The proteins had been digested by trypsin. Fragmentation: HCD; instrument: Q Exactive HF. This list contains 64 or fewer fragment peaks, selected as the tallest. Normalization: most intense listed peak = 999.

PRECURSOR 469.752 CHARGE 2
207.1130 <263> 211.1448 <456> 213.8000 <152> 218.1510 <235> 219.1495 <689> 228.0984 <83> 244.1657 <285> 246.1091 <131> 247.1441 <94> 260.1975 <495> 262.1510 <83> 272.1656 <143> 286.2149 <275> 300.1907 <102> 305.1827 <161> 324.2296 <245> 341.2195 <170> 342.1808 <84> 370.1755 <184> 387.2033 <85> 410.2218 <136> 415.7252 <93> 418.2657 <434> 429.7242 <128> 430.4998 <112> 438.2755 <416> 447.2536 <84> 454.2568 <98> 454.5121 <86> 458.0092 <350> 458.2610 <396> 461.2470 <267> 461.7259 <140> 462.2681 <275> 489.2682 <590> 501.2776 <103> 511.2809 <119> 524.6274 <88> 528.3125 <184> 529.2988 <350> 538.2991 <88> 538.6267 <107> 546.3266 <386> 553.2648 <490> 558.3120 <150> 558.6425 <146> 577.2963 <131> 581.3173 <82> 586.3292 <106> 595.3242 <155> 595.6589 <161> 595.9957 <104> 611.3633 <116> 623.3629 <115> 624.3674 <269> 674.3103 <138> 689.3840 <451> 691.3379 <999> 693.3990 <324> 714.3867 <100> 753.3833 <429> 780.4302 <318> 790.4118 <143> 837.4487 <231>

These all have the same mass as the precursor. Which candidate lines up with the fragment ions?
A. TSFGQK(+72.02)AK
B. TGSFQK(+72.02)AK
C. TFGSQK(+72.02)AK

Pick B, TGSFQK(+72.02)AK.

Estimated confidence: 0.90
Identified fragments:
y3	418.2657
y4	546.3266
y4-17	529.2988
y5	693.3990
y6	780.4302
y2	218.1510
y7	837.4487
y4-18	528.3125
y7-18^2	410.2218
b3	246.1091
b3-18	228.0984